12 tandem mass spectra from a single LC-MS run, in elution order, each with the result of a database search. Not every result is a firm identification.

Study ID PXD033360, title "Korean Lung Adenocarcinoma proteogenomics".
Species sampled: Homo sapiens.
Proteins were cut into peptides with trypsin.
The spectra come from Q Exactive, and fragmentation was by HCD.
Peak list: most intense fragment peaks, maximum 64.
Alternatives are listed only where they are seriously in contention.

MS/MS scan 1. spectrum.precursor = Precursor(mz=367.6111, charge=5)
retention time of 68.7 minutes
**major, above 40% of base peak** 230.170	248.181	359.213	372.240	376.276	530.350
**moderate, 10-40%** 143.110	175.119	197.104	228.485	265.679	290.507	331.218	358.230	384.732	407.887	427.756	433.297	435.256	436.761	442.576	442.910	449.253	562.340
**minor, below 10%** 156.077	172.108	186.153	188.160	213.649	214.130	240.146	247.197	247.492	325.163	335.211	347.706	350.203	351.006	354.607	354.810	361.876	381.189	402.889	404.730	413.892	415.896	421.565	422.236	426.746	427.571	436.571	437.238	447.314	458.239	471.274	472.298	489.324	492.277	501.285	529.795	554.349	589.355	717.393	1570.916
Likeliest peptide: (+229.16)-ELM(+15.99)RGEEGRPGK(+229.16) isolated at M+1
How sure: 90%
Lower-ranked matches: none
Calculated mass: 1831.9980 Da
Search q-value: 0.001
Source protein: Chromodomain-helicase-DNA-binding protein 4 (CHD4, Q14839)
Precursor neutral mass: 1833.019 Da (M+1 peak)
Ion assignments: y1 (376.276), y2 (433.297), y3 (530.350), y3²⁺ (265.679), y5²⁺ (372.240), y6²⁺ (436.761), y7²⁺ (501.285), y8²⁺ (529.795), y11³⁺ (492.277), b1 (359.213), b2 (472.298), y6-H2O²⁺ (427.756), a1 (331.218), precursor-CH4SO⁵⁺ (354.607), int RG (214.130), whole tag (230.170), precursor-CH4SO⁵⁺ isotope (354.810)

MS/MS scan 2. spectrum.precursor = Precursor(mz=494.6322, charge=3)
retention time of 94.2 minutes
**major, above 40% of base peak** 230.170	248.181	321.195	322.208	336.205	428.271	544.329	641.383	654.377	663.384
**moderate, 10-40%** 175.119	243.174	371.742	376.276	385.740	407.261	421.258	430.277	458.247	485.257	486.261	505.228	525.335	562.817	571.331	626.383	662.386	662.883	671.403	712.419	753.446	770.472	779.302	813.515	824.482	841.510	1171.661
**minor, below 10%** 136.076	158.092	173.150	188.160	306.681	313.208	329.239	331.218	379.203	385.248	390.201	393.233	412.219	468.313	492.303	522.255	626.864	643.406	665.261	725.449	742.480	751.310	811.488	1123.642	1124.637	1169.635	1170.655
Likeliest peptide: (+229.16)-VRGEVAPD(-18.01)AK(+229.16)
How sure: 85%
Lower-ranked matches: none of these (15%)
Calculated mass: 1480.8768 Da
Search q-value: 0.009
Source protein: Galectin-1 (LGALS1, P09382)
Precursor neutral mass: 1480.875 Da
Ion assignments: y1 (376.276), y3 (544.329), y4 (641.383), y4²⁺ (321.195), y5 (712.419), y6 (811.488), b1 (329.239), b2²⁺ (243.174), b4 (671.403), b4²⁺ (336.205), b5 (770.472), b5²⁺ (385.740), b6 (841.510), b6²⁺ (421.258), b2-NH3 (468.313), b3-NH3 (525.335), b4-NH3 (654.377), b5-NH3 (753.446), b6-NH3 (824.482), a4 (643.406), a5 (742.480), a6 (813.515), whole tag (230.170)

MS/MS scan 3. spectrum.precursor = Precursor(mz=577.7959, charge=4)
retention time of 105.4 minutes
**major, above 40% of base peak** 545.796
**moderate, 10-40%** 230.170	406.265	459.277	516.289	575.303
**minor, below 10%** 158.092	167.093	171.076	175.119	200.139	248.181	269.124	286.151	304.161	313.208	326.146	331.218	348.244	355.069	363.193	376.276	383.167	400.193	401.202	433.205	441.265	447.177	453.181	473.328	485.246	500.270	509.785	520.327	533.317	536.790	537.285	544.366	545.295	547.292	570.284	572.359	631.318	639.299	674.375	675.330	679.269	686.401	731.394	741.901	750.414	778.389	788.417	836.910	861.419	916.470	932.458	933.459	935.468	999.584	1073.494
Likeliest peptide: (+229.16)-TQINSQLRPM(+15.99)MSELEER isolated at M+1
How sure: 50%
Lower-ranked matches: (+229.16)-TQINSQLRPMM(+15.99)SELEER isolated at M+1 (35%); none of these (15%)
Source protein: Laminin subunit gamma-2 (LAMC2, Q13753)
Precursor neutral mass: 2307.154 Da (M+1 peak)
Ion assignments, taking the likeliest candidate: y1 (175.119), y2 (304.161), y3 (433.205), y5 (675.330), b1 (331.218), b2 (459.277), b3 (572.359), b4 (686.401), y1-NH3 (158.092), y2-H2O (286.151), y9-CH4SO (1073.494), b2-H2O (441.265), a3 (544.366), whole tag (230.170)

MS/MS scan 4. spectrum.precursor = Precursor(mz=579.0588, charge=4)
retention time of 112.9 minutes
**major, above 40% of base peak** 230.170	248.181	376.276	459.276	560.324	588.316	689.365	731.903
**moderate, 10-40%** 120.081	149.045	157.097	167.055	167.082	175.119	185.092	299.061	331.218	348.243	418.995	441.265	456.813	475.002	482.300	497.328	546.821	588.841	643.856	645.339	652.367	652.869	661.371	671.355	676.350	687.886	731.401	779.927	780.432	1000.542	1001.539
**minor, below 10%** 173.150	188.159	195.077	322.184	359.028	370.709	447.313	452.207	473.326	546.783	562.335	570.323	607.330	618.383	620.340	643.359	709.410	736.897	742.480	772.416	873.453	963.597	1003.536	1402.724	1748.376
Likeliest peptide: (+229.16)-TQETPSAQM(+15.99)EGFLNRK(+229.16) isolated at M+2
How sure: 98%
Lower-ranked matches: none
Calculated mass: 2310.2044 Da
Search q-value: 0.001
Source protein: Spectrin beta chain, non-erythrocytic 1 (SPTBN1, Q01082)
Precursor neutral mass: 2312.206 Da (M+2 peak)
Ion assignments: y1 (376.276), y6 (963.597), y6²⁺ (482.300), y7²⁺ (546.821), y8²⁺ (620.340), b1 (331.218), b2 (459.276), b3 (588.316), b4 (689.365), b6 (873.453), y4-NH3 (742.480), b2-H2O (441.265), b4-H2O (671.355), a3 (560.324), a4 (661.371), Imm-F (120.081), whole tag (230.170)

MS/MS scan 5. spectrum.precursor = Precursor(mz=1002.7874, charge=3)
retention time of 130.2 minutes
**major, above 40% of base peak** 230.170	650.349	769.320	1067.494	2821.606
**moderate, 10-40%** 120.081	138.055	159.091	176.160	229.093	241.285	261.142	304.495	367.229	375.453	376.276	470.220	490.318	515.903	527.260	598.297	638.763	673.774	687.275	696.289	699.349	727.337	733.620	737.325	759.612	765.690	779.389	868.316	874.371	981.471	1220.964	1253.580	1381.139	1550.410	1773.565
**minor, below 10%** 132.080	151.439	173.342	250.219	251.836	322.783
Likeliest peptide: (+229.16)-HC(+57.02)AEM(+15.99)SSNNNFLTWSSNEC(+57.02)NK(+229.16) isolated at M+2
How sure: 99%
Lower-ranked matches: none
Calculated mass: 3003.3315 Da
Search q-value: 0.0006
Source protein: Regenerating islet-derived protein 4 (REG4, Q9BYZ8)
Precursor neutral mass: 3005.340 Da (M+2 peak)
Ion assignments: y1 (376.276), y2 (490.318), y3 (650.349), y4 (779.389), y7 (1067.494), y8 (1253.580), b1 (367.229), b2 (527.260), b3 (598.297), b4 (727.337), b5 (874.371), b9²⁺ (638.763), b11²⁺ (769.320), b10-NH3²⁺ (687.275), a4 (699.349), int NN (229.093), Imm-F (120.081), Imm-W (159.091), whole tag (230.170)

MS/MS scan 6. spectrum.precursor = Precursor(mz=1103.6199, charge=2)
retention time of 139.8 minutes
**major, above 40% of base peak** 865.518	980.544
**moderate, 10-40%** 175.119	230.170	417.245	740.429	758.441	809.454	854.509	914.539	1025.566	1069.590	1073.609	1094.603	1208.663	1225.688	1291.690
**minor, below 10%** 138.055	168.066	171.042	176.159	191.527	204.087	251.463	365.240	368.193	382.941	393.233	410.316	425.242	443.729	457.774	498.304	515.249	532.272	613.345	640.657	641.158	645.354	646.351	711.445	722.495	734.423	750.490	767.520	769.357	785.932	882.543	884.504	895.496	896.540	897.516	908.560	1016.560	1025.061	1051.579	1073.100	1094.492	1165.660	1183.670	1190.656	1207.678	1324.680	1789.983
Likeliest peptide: (+229.16)-YK(+229.16)DDPVDLRLDIER isolated at M+1
How sure: 99%
Lower-ranked matches: none
Calculated mass: 2204.2207 Da
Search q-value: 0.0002
Source protein: Thyroid hormone receptor-associated protein 3 (THRAP3, Q9Y2W1)
Precursor neutral mass: 2205.225 Da (M+1 peak)
Ion assignments: y1 (175.119), y3 (417.245), y4 (532.272), y5 (645.354), y7 (914.539), y7²⁺ (457.774), y10 (1225.688), y10²⁺ (613.345), b1 (393.233), b2 (750.490), b3 (865.518), b4 (980.544), b7 (1291.690), b7²⁺ (646.351), y4-NH3 (515.249), y7-NH3 (897.516), y10-H2O (1207.678), y10-NH3 (1208.663), a1 (365.240), a2 (722.495), precursor-NH3²⁺ (1094.603), int PVDL (425.242), int DLRL (498.304), whole tag (230.170)

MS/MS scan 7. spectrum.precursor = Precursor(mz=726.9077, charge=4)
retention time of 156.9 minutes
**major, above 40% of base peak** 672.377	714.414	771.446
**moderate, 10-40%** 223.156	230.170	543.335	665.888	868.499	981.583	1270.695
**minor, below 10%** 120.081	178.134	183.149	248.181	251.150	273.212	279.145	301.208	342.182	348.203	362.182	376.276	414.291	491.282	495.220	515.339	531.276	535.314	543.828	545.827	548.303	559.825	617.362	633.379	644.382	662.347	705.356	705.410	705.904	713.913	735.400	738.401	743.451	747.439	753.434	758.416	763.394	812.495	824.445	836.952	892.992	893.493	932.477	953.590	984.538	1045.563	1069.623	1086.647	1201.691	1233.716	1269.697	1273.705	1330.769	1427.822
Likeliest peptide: (+229.16)-ALEEVPIHIEDPPFPSLRQEK(+229.16) isolated at M+2
How sure: 99%
Lower-ranked matches: none
Calculated mass: 2901.6006 Da
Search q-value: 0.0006
Source protein: F-actin-uncapping protein LRRC16A (CARMIL1, Q5VZK9)
Precursor neutral mass: 2903.602 Da (M+2 peak)
Ion assignments: y1 (376.276), y3 (633.379), y7 (1086.647), y7²⁺ (543.828), y8 (1233.716), y8²⁺ (617.362), y9 (1330.769), y9²⁺ (665.888), y10 (1427.822), y10²⁺ (714.414), y13²⁺ (892.992), b1 (301.208), b2 (414.291), b3 (543.335), b4 (672.377), b5 (771.446), b6 (868.499), b7 (981.583), b8²⁺ (559.825), b11²⁺ (738.401), y7-NH3 (1069.623), y7-NH3²⁺ (535.314), y10-H2O²⁺ (705.410), y10-NH3²⁺ (705.904), b5-H2O (753.434), a1 (273.212), a3 (515.339), a4 (644.382), a5 (743.451), a7 (953.590), int IH-CO (223.156), int IH (251.150), int PPF (342.182), int PIH (348.203), int HIED (495.220), int PIHIED (705.356), Imm-F (120.081), whole tag (230.170), y13²⁺ isotope (893.493)

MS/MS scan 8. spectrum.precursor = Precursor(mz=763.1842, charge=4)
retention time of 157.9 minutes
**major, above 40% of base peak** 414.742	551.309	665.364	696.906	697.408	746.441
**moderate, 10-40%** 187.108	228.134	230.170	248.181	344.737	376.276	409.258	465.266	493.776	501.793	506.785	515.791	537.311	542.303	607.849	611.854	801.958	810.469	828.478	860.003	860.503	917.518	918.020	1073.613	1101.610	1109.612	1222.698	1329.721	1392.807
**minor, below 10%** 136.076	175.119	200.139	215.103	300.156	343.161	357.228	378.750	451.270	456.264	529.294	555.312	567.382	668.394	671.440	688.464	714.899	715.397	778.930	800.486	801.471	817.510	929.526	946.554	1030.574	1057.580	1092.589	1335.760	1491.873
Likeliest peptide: (+229.16)-RVVEDTTAIDVQVGLLYEEGVRK(+229.16) isolated at M+2
How sure: 99%
Lower-ranked matches: none
Calculated mass: 3046.7068 Da
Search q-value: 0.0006
Source protein: Vacuolar protein sorting-associated protein 51 homolog (VPS51, Q9UID3)
Precursor neutral mass: 3048.708 Da (M+2 peak)
Ion assignments: y1 (376.276), y4 (688.464), y4²⁺ (344.737), y5 (817.510), y5²⁺ (409.258), y6 (946.554), y7 (1109.612), y7²⁺ (555.312), y8 (1222.698), y8²⁺ (611.854), y9²⁺ (668.394), y10 (1392.807), y10²⁺ (696.906), y11 (1491.873), y11²⁺ (746.441), y12²⁺ (810.469), y13²⁺ (860.003), y14²⁺ (917.518), b4²⁺ (357.228), b5 (828.478), b5²⁺ (414.742), b6 (929.526), b6²⁺ (465.266), b7 (1030.574), b7²⁺ (515.791), b8 (1101.610), b8²⁺ (551.309), b9²⁺ (607.849), b10 (1329.721), b10²⁺ (665.364), b11²⁺ (714.899), b12²⁺ (778.930), y4-NH3 (671.440), y5-NH3 (800.486), y7-NH3 (1092.589), y12-H2O²⁺ (801.471), y12-NH3²⁺ (801.958), b3-NH3 (567.382), b6-H2O²⁺ (456.264), b7-H2O²⁺ (506.785), b8-H2O²⁺ (542.303), a8 (1073.613), int DV-CO (187.108), int VQ-CO (200.139), int DV (215.103), int VQ (228.134), int AID (300.156), int DVQ (343.161), Imm-Y (136.076), whole tag (230.170), y10²⁺ isotope (697.408), b11²⁺ isotope (715.397), y13²⁺ isotope (860.503), y14²⁺ isotope (918.020)

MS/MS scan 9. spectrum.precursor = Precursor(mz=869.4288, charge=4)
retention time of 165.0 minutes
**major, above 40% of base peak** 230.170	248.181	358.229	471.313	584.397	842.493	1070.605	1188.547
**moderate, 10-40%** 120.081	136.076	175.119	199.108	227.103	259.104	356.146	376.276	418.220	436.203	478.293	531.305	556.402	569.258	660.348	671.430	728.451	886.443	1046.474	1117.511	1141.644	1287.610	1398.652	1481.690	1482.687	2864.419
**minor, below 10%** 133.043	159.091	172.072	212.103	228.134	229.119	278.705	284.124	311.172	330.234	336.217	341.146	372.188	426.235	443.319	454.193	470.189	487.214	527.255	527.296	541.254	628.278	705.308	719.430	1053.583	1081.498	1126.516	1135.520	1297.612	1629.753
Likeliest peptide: (+229.16)-QLISGNLDAPEGGLDAM(+15.99)MQVAAC(+57.02)PEEIGWR isolated at M+1
How sure: 40%
Lower-ranked matches: (+229.16)-QLISGNLDAPEGGLDAMM(+15.99)QVAAC(+57.02)PEEIGWR isolated at M+1 (40%); (+229.16)-QLISGNLDAP(+15.99)EGGLDAMMQVAAC(+57.02)PEEIGWR isolated at M+1 (10%)
Source protein: Integrin beta-2 (ITGB2, P05107)
Precursor neutral mass: 3473.686 Da (M+1 peak)
Ion assignments, taking the likeliest candidate: y1 (175.119), y3 (418.220), y4 (531.305), y5 (660.348), y7 (886.443), y8 (1046.474), y9 (1117.511), y10 (1188.547), y11 (1287.610), b1 (358.229), b2 (471.313), b3 (584.397), b4 (671.430), b5 (728.451), b6 (842.493), b8 (1070.605), b9 (1141.644), y12-NH3 (1398.652), y14-CH4SO (1629.753), b8-NH3 (1053.583), a1 (330.234), a2 (443.319), a3 (556.402), int GN (172.072), int PE-CO (199.108), int PE (227.103), int NL (228.134), int LD (229.119), int SGN (259.104), int DAP (284.124), int PEGG (341.146), int PEE (356.146), int ISGN (372.188), int PEGGLD (569.258), Imm-C(cam) (133.043), Imm-W (159.091), whole tag (230.170)

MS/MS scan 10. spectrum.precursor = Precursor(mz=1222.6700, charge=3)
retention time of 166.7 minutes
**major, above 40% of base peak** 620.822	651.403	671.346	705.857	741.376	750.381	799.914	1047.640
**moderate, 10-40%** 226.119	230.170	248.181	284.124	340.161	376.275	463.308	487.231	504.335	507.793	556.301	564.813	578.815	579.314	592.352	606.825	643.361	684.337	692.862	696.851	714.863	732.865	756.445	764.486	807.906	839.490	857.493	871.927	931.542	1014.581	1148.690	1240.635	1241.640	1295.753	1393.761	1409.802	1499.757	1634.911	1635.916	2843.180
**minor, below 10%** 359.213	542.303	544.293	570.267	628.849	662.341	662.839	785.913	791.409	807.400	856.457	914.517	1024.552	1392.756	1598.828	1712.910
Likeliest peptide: (+229.16)-EQGVLTGM(+15.99)NETSAVIIAAPQNFTPSVIFQK(+229.16) isolated at M+1
How sure: 85%
Lower-ranked matches: (+229.16)-EQGVLTGM(+15.99)N(+0.98)ETSAVIIAAPQNFTPSVIFQK(+229.16) (5%)
Calculated mass: 3663.9588 Da
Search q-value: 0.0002
Source protein: AP-3 complex subunit beta-1 (AP3B1, O00203)
Precursor neutral mass: 3664.988 Da (M+1 peak)
Ion assignments, taking the likeliest candidate: y1 (376.275), y2 (504.335), y3 (651.403), y4 (764.486), y7 (1047.640), y8 (1148.690), y9 (1295.753), y10 (1409.802), y12 (1634.911), b1 (359.213), b3 (544.293), b4 (643.361), b5 (756.445), b6 (857.493), b7 (914.517), b6-H2O (839.490), b10-CH4SO (1240.635), b13-CH4SO (1499.757), b14-CH4SO (1598.828), int PQN (340.161), int PQNF (487.231), whole tag (230.170), b10-CH4SO isotope (1241.640), y12 isotope (1635.916)

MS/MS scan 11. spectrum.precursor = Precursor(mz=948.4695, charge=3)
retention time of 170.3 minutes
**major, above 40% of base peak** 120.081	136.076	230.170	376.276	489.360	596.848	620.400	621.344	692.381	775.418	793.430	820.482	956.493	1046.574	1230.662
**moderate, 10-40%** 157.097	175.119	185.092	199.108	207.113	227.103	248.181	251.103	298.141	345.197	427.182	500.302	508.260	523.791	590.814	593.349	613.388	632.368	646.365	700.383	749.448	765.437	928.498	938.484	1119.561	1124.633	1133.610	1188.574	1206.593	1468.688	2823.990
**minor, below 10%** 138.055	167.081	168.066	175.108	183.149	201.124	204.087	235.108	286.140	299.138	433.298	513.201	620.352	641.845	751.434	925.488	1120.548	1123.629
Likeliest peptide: (+229.16)-DYLATYYSFDGSPSPEAEMLK(+229.16) isolated at M+1
How sure: 99%
Lower-ranked matches: none
Calculated mass: 2841.3825 Da
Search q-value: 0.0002
Source protein: Indolethylamine N-methyltransferase (INMT, O95050)
Precursor neutral mass: 2842.387 Da (M+1 peak)
Ion assignments: y1 (376.276), y2 (489.360), y3 (620.400), y4 (749.448), y5 (820.482), y7 (1046.574), y7²⁺ (523.791), y8 (1133.610), y9 (1230.662), b1 (345.197), b2 (508.260), b3 (621.344), b4 (692.381), b5 (793.430), b6 (956.493), b7 (1119.561), b8 (1206.593), b10 (1468.688), b5-H2O (775.418), b6-H2O (938.484), b8-H2O (1188.574), a3 (593.349), a5 (765.437), a6 (928.498), int SP-CO (157.097), int SP-H2O (167.081), int SP (185.092), int PE-CO (199.108), int SF-CO (207.113), int PE (227.103), int SF (235.108), int YS (251.103), int PEA (298.141), int PEAE (427.182), int YSFD (513.201), Imm-F (120.081), Imm-Y (136.076), whole tag (230.170)

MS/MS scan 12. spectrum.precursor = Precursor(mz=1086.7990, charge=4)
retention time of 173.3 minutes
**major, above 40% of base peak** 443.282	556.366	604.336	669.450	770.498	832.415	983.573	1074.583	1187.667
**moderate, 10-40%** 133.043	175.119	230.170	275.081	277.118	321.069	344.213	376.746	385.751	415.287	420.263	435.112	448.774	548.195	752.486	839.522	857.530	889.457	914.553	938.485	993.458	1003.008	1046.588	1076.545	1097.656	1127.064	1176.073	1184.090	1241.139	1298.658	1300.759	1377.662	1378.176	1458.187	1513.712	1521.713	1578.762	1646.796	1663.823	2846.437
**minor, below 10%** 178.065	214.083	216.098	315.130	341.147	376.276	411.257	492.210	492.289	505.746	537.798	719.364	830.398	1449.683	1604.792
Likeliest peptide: (+229.16)-NVILTSGC(+57.02)IIGAC(+57.02)C(+57.02)NLNTFEVIPENTVIYGADC(+57.02)LRR isolated at M+2
How sure: 95%
Lower-ranked matches: none
Calculated mass: 4341.1581 Da
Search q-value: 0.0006
Source protein: Dynactin subunit 6 (DCTN6, O00399)
Precursor neutral mass: 4343.167 Da (M+2 peak)
Ion assignments: y1 (175.119), y4 (604.336), y5 (719.364), y8²⁺ (505.746), y14 (1663.823), y14²⁺ (832.415), y16²⁺ (938.485), y17²⁺ (1003.008), y18²⁺ (1076.545), y19²⁺ (1127.064), y20²⁺ (1184.090), y23²⁺ (1377.662), y26²⁺ (1521.713), b1 (344.213), b2 (443.282), b3 (556.366), b4 (669.450), b5 (770.498), b6 (857.530), b7 (914.553), b8 (1074.583), b9 (1187.667), b10 (1300.759), y7-NH3 (830.398), y8-NH3 (993.458), y14-NH3 (1646.796), b5-H2O (752.486), b6-H2O (839.522), a2 (415.287), a8 (1046.588), int NT (216.098), int C(+57.02)N (275.081), int FE (277.118), int C(+57.02)C(+57.02) (321.069), int PEN (341.147), int C(+57.02)C(+57.02)N (435.112), int NTFE (492.210), int C(+57.02)C(+57.02)NL (548.195), Imm-C(cam) (133.043), whole tag (230.170), y23²⁺ isotope (1378.176)